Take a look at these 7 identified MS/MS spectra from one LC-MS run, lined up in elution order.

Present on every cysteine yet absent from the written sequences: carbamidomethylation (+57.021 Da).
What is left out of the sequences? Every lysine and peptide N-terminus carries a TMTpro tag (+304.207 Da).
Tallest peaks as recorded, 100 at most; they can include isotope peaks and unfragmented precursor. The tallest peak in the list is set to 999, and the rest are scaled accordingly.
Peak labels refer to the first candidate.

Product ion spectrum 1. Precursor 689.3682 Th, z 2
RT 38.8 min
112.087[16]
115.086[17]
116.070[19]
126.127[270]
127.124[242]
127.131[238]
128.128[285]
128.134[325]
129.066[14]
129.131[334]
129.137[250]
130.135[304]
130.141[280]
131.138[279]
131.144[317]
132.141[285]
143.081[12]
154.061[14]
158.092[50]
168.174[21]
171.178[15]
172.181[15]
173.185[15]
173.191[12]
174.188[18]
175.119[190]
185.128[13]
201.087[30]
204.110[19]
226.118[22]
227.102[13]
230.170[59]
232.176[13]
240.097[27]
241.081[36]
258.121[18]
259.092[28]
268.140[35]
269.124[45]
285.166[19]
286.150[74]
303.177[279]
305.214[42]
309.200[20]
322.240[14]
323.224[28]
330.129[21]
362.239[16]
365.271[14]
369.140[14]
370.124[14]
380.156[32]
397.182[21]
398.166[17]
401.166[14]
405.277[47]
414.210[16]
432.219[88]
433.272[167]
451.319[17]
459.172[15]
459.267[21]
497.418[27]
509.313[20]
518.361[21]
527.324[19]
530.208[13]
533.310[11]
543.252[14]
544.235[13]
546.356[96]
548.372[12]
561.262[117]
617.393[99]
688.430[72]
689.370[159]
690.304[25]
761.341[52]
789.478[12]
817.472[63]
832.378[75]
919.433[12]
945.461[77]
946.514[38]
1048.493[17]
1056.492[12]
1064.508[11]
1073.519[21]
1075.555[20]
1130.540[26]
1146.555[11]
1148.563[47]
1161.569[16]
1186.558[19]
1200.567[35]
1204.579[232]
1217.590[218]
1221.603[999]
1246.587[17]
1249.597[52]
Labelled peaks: y1 +R = 175.119, y2 +Q = 303.177, y3 +E = 432.219, y4 +E = 561.262, y6 +AE = 761.341, y7 +A = 832.378, y8 +L = 945.461, b1 +Q = 433.272, b2 +L = 546.356, b3 +A = 617.393, b5 +AE = 817.472, b6 +E = 946.514, b7 +E = 1075.555, y1-NH3 = 158.092, y2-H2O = 285.166, y2-NH3 = 286.150, y3-H2O = 414.210, y4-H2O = 543.252, y4-NH3 = 544.235, a1 = 405.277, a2 = 518.361, a5 = 789.478, parent++ = 689.370, int(AEE) = 330.129, int(AAEE) = 401.166, int(AEEE) = 459.172, R-NH3 immonium = 112.087, tag ion = 305.214, reporter ion = 126.127, reporter ion = 127.124, reporter ion = 127.131, reporter ion = 128.128, reporter ion = 128.134, reporter ion = 129.131, reporter ion = 129.137, reporter ion = 130.135, reporter ion = 130.141, reporter ion = 131.138, reporter ion = 131.144, reporter ion = 132.141
Possible sequences:
* QLAAEEEQR (confidence 99%)

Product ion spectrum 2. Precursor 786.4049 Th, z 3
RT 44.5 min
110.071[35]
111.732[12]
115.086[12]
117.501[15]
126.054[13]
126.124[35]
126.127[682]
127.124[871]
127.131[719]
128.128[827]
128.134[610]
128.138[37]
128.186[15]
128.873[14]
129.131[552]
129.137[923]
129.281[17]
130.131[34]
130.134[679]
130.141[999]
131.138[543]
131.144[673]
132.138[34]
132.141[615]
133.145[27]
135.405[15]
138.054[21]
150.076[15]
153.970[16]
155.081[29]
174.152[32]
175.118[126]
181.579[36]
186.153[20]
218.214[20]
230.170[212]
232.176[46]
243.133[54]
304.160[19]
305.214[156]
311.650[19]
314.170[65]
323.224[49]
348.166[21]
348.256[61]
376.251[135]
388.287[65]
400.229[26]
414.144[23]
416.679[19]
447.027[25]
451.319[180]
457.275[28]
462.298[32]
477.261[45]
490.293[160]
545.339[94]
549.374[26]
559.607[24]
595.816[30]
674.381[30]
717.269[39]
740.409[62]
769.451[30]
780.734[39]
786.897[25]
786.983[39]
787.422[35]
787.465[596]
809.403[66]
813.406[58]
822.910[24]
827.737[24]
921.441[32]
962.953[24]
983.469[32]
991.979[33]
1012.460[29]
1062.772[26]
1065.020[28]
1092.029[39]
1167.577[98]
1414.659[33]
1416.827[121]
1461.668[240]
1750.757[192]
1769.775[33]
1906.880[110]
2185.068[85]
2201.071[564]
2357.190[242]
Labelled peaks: y1 +K = 451.319, y4 +SSD = 740.409, y9 = 1167.577, b1 +A = 376.251, b2 +N = 490.293, b4 +PS = 674.381, b6 +CS = 921.441, b8++ +IR = 595.816, b13++ = 809.403, b16 +SSD = 1906.880, a1 = 348.256, a2 = 462.298, parent-NH3+++ = 780.734, parent = 2357.190, tag ion = 305.214, reporter ion = 126.124, reporter ion = 126.127, reporter ion = 127.124, reporter ion = 127.131, reporter ion = 128.128, reporter ion = 128.134, reporter ion = 128.138, reporter ion = 129.131, reporter ion = 129.137, reporter ion = 130.131, reporter ion = 130.134, reporter ion = 130.141, reporter ion = 131.138, reporter ion = 131.144, reporter ion = 132.138, reporter ion = 132.141, reporter ion = 133.145
Possible sequences:
* ANPSCSIRPGTGDSSDK (confidence 90%)

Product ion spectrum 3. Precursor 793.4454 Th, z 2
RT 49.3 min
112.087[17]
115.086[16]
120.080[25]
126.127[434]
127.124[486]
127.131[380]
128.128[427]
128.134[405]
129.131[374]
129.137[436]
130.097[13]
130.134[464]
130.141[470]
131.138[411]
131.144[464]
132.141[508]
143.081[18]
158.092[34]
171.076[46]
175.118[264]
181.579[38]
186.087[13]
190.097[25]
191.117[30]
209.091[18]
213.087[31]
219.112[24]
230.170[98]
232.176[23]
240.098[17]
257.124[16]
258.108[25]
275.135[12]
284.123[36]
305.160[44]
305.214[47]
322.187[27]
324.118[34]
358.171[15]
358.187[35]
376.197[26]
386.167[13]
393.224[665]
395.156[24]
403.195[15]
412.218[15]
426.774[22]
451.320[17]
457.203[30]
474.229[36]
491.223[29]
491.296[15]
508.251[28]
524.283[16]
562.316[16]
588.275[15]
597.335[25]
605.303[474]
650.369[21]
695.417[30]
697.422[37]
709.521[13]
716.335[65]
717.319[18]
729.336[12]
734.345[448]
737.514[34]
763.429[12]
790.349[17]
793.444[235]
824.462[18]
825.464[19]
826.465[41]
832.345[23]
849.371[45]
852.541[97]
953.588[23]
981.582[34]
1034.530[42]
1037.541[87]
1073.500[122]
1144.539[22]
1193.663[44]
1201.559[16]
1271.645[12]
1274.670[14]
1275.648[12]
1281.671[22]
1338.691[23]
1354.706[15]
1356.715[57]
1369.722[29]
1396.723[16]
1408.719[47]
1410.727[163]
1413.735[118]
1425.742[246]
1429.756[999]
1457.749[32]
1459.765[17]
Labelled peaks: y1 +R = 175.118, y2 +F = 322.187, y3 +A = 393.224, y4 +D = 508.251, y5 +P = 605.303, y6 +E = 734.345, y7 +D = 849.371, b1 +K = 737.514, b2 +D = 852.541, b3 +E = 981.582, b5 +PD = 1193.663, b5++ = 597.335, y1-NH3 = 158.092, y2-NH3 = 305.160, y3-NH3 = 376.197, y4-NH3 = 491.223, y5-NH3 = 588.275, y6-H2O = 716.335, y6-NH3 = 717.319, y7-NH3 = 832.345, a1 = 709.521, a3 = 953.588, parent++ = 793.444, int(AF-CO) = 191.117, int(PD) = 213.087, int(AF) = 219.112, int(PDA) = 284.123, R-NH3 immonium = 112.087, F immonium = 120.080, tag ion = 305.214, reporter ion = 126.127, reporter ion = 127.124, reporter ion = 127.131, reporter ion = 128.128, reporter ion = 128.134, reporter ion = 129.131, reporter ion = 129.137, reporter ion = 130.134, reporter ion = 130.141, reporter ion = 131.138, reporter ion = 131.144, reporter ion = 132.141
Possible sequences:
* KDEPDAFR (confidence 99%)

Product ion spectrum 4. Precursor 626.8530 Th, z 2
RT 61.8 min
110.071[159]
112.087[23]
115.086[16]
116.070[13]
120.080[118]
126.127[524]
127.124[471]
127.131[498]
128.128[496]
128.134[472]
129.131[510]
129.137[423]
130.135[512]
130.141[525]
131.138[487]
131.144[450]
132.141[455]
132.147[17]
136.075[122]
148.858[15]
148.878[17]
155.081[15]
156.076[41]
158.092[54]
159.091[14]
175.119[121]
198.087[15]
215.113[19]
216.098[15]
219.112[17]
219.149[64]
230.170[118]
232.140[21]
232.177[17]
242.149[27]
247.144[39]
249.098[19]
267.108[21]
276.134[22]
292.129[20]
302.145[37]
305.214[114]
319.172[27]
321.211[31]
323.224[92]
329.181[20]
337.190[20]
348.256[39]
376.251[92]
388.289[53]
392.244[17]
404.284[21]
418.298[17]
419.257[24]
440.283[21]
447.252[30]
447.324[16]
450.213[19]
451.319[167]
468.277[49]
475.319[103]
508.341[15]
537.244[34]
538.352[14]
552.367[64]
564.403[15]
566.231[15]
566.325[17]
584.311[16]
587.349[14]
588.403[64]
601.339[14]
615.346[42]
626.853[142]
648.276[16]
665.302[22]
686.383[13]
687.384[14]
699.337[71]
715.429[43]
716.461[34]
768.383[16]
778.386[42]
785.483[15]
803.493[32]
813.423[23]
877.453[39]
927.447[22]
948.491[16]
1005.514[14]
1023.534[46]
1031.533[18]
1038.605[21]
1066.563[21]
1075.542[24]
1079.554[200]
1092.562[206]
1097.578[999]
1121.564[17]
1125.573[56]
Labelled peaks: y1 +R = 175.119, y2 +G = 232.140, y3 +S = 319.172, y4 +M = 450.213, y5 +S = 537.244, y6 +Q = 665.302, y7 +L = 778.386, y8 +V = 877.453, b1 +A = 376.251, b2 +V = 475.319, b3 +L = 588.403, b4 +Q = 716.461, b5 +S = 803.493, y1-NH3 = 158.092, y2-NH3 = 215.113, y3-NH3 = 302.145, y6-NH3 = 648.276, b5-H2O = 785.483, a1 = 348.256, a2 = 447.324, parent++ = 626.853, R-NH3 immonium = 112.087, tag ion = 305.214, reporter ion = 126.127, reporter ion = 127.124, reporter ion = 127.131, reporter ion = 128.128, reporter ion = 128.134, reporter ion = 129.131, reporter ion = 129.137, reporter ion = 130.135, reporter ion = 130.141, reporter ion = 131.138, reporter ion = 131.144, reporter ion = 132.141, reporter ion = 132.147
Possible sequences:
* AVLQSMSGR (confidence 99%)

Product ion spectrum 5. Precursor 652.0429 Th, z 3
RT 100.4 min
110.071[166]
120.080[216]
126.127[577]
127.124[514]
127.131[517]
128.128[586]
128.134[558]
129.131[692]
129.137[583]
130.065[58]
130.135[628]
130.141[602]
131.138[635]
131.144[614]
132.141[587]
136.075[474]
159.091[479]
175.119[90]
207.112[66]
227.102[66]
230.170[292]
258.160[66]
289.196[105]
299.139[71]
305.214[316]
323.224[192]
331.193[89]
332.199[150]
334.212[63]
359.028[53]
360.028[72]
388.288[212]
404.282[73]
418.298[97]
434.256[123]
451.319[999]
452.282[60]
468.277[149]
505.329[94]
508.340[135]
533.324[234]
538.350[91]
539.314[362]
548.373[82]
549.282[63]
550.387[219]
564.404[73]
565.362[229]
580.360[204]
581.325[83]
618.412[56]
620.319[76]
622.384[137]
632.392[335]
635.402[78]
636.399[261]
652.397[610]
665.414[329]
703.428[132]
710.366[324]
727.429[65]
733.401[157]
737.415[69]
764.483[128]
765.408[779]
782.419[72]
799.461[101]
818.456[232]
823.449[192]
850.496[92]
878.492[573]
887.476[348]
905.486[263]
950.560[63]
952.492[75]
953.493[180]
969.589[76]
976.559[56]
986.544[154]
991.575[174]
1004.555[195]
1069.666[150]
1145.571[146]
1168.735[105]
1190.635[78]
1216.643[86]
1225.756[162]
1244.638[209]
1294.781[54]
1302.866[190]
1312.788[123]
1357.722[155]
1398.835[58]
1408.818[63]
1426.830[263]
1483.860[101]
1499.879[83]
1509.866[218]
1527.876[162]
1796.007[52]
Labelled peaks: y1 +K = 451.319, y2 +V = 550.387, y3 +D = 665.414, y4 +V = 764.483, y5 +W = 950.560, b1 +E = 434.256, b2 +V = 533.324, b3 +V = 632.392, b4 +A = 703.428, b5 +D = 818.456, b6 +S = 905.486, b7 +V = 1004.555, b8 +W = 1190.635, b6-H2O = 887.476, b7-H2O = 986.544, a2 = 505.329, a7 = 976.559, W immonium = 159.091, tag ion = 305.214, reporter ion = 126.127, reporter ion = 127.124, reporter ion = 127.131, reporter ion = 128.128, reporter ion = 128.134, reporter ion = 129.131, reporter ion = 129.137, reporter ion = 130.135, reporter ion = 130.141, reporter ion = 131.138, reporter ion = 131.144, reporter ion = 132.141
Possible sequences:
* EVVADSVWVDVK (confidence 99%)

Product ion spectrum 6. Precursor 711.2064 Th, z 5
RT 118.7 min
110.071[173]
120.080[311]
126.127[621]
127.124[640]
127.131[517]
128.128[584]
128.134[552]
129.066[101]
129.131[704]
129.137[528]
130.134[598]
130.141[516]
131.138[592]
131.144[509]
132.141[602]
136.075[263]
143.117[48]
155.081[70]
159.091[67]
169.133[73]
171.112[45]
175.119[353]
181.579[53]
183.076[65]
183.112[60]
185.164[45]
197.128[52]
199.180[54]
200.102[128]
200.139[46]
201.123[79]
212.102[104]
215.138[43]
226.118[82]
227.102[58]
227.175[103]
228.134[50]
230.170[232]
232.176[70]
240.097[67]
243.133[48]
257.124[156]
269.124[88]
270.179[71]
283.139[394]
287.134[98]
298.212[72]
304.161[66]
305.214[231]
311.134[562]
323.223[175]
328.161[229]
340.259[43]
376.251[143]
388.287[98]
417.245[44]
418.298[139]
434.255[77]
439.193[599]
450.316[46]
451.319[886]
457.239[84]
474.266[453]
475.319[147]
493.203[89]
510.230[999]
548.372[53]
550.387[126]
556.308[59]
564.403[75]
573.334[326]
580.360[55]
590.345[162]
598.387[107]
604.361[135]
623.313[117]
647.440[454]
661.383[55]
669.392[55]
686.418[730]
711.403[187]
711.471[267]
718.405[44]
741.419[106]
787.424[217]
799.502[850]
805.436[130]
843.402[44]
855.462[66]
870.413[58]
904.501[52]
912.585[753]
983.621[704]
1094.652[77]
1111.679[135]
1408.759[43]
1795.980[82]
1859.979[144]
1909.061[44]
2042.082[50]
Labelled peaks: y1 +K = 451.319, y2 +V = 550.387, y3 +P = 647.440, b1 +A = 376.251, b2 +V = 475.319, b3 +D = 590.345, b4 +Q = 718.405, b5 +S = 805.436, b6 +V = 904.501, b14 = 1859.979, b5-H2O = 787.424, b14-CH4SO = 1795.980, b15-CH4SO = 1909.061, b16-H2O = 2042.082, Y immonium = 136.075, tag ion = 305.214, reporter ion = 126.127, reporter ion = 127.124, reporter ion = 127.131, reporter ion = 128.128, reporter ion = 128.134, reporter ion = 129.131, reporter ion = 129.137, reporter ion = 130.134, reporter ion = 130.141, reporter ion = 131.138, reporter ion = 131.144, reporter ion = 132.141
Possible sequences:
* AVDQSVLLM(+15.99)RPEAELSAATVYNLLPVK (confidence 90%)

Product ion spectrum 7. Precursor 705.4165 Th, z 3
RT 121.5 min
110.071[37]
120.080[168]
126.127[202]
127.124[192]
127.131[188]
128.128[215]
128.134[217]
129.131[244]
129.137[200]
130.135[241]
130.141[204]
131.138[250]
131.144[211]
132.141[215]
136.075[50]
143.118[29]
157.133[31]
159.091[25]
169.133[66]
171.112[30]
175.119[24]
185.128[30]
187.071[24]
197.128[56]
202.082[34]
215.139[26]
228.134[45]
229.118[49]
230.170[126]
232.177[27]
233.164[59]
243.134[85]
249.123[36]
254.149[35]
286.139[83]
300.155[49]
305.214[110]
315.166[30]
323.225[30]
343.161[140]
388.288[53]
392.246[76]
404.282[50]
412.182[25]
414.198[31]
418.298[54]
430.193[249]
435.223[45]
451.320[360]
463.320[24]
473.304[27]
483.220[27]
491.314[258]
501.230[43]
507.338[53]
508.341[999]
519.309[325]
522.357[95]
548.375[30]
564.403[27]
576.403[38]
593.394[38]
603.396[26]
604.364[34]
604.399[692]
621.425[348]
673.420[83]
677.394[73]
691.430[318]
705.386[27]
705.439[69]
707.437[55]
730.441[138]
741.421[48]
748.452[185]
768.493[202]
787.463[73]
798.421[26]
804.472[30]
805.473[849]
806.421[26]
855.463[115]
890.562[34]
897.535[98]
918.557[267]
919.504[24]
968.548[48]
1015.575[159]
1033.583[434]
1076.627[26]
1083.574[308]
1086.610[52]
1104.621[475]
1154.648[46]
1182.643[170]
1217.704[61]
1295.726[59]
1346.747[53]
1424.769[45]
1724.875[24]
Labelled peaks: y1 +K = 451.320, y2 +G = 508.341, y3 +I = 621.425, y4 +F = 768.493, y5 +E = 897.535, b1 +S = 392.246, b2 +V = 491.314, b3 +I = 604.399, b4 +S = 691.430, b5 +G = 748.452, b6 +G = 805.473, b7 +L = 918.557, b8 +D = 1033.583, b9 +A = 1104.621, b10 +L = 1217.704, b11 +E = 1346.747, b2-H2O = 473.304, b4-H2O = 673.420, b5-H2O = 730.441, b6-H2O = 787.463, b8-H2O = 1015.575, b9-H2O = 1086.610, a2 = 463.320, a3 = 576.403, a7 = 890.562, a9 = 1076.627, int(GL-CO) = 143.118, int(AL-CO) = 157.133, int(GL) = 171.112, int(AL) = 185.128, int(DA) = 187.071, int(SGG) = 202.082, int(LE-CO) = 215.139, int(GGL) = 228.134, int(LD) = 229.118, int(LE) = 243.134, int(GLD) = 286.139, int(LDA) = 300.155, int(ISGG) = 315.166, int(GGLD) = 343.161, F immonium = 120.080, tag ion = 305.214, reporter ion = 126.127, reporter ion = 127.124, reporter ion = 127.131, reporter ion = 128.128, reporter ion = 128.134, reporter ion = 129.131, reporter ion = 129.137, reporter ion = 130.135, reporter ion = 130.141, reporter ion = 131.138, reporter ion = 131.144, reporter ion = 132.141
Possible sequences:
* SVISGGLDALEFIGK (confidence 99%)

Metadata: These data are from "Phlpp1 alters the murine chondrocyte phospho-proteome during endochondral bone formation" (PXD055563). The material is from Mus musculus. The sample: material: chondrocytes; extract: total protein (unenriched); fraction: 12. For digestion, trypsin was used. The spectra were recorded on Orbitrap Fusion Lumos.